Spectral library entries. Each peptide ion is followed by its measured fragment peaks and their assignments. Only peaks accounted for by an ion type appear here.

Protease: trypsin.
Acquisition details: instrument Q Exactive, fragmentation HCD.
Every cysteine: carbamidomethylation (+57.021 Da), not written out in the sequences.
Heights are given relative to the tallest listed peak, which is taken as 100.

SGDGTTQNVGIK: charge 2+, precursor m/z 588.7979
(84.045 18) [Q-NH3 immonium]
(84.081 40) [K-NH3 immonium]
(86.097 44) [L/I immonium]
(88.040 21) [D immonium]
(101.072 16) [Q immonium]
(117.066 52) [a2]
(127.050 7) [b2-H2O]
(129.103 64) [y1-H2O]
(130.087 46) [y1-NH3]
(131.082 7) [internal GT-CO]
(141.066 5) [internal GT-H2O]
(143.118 8) [internal GI-CO]
(145.061 100) [b2]
(147.113 83) [y1]
(159.077 16) [internal GT]
(171.113 8) [internal GI]
(173.056 16) [internal GD]
(186.124 7) [internal NV-CO]
(203.103 6) [internal TT]
(214.119 12) [internal NV]
(230.078 10) [internal GDG]
(230.113 18) [internal TQ]
(242.077 13) [b3-H2O]
(243.109 7) [internal QN]
(256.093 8) [internal DGT-H2O]
(260.088 38) [b3]
(260.197 10) [y2]
(271.140 9) [internal NVG]
(274.103 6) [internal DGT]
(317.110 6) [b4]
(317.219 69) [y3]
(342.178 6) [internal QNV]
(344.157 11) [internal TQN]
(400.147 9) [b5-H2O]
(416.287 30) [y4]
(443.225 7) [internal TQNV]
(450.251 5) [y9-H2O 2+]
(530.330 39) [y5]
(641.360 15) [y6-NH3]
(658.388 29) [y6]
(759.437 63) [y7]
(860.485 13) [y8]
(917.504 18) [y9]
(1032.537 5) [y10]
P(correct): 99%

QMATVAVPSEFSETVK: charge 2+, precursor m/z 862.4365
(120.081 10) [F immonium]
(129.103 11) [y1-H2O]
(130.087 6) [y1-NH3]
(145.097 5) [internal AT-CO]
(147.113 13) [y1]
(155.082 11) [internal AT-H2O]
(167.082 33) [internal PS-H2O]
(171.113 5) [internal VA]
(173.092 5) [internal AT]
(173.129 6) [internal TV-CO]
(183.113 4) [internal TV-H2O]
(185.092 6) [internal PS]
(201.124 9) [internal TV]
(217.082 4) [internal SE]
(232.112 21) [a2]
(242.096 15) [b2-H2O]
(243.080 11) [b2-NH3]
(246.181 5) [y2]
(254.150 11) [internal ATV-H2O]
(260.107 23) [b2]
(272.161 9) [internal ATV]
(286.122 12) [internal MAT-H2O]
(296.124 12) [internal PSE-H2O]
(304.133 4) [internal MAT]
(313.133 11) [b3-H2O]
(314.117 16) [b3-NH3]
(314.135 15) [internal PSE]
(330.166 4) [internal ETV]
(331.144 23) [b3]
(343.198 8) [internal ATVA]
(347.229 10) [y3]
(364.151 4) [internal SEF]
(414.181 19) [b4-H2O]
(415.164 17) [b4-NH3]
(432.192 5) [b4]
(461.204 18) [internal PSEF]
(476.272 7) [y4]
(513.250 10) [b5-H2O]
(514.231 9) [b5-NH3]
(548.235 6) [internal PSEFS]
(563.304 17) [y5]
(584.287 20) [b6-H2O]
(585.274 5) [b6-NH3]
(677.278 13) [internal PSEFSE]
(683.355 12) [b7-H2O]
(710.373 15) [y6]
(839.415 6) [y7]
(926.445 6) [y8]
(1005.491 14) [y9-H2O]
(1023.501 100) [y9]
(1122.569 22) [y10]
(1193.607 25) [y11]
(1292.676 6) [y12]
(1393.727 6) [y13]
(1464.767 5) [y14]
P(correct): 99%